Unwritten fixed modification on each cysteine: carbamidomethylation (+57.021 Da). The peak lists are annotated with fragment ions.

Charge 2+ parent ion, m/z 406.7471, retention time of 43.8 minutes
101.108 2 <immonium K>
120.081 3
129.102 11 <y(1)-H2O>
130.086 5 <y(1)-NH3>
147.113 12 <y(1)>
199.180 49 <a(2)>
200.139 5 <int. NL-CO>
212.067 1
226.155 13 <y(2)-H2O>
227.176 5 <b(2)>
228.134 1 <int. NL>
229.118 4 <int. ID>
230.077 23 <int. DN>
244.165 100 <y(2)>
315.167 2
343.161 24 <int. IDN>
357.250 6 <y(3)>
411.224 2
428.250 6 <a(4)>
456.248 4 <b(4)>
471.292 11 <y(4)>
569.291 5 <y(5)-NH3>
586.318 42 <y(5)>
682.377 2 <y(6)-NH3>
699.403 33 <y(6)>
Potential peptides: {"IIDNLPK": "confident"}
Calculated mass: 811.4804 Da
Cleavages seen: 6 of 6
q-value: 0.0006
Observed mass: 811.480 Da
Residues the ladder does not order: none

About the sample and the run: organism=Chlorella vulgaris. Sample details: material: whole cells; treatment: spark discharge; extract: pellet; time: directly processed. enzyme=trypsin. Mass spectrometer Q Exactive, fragmentation HCD.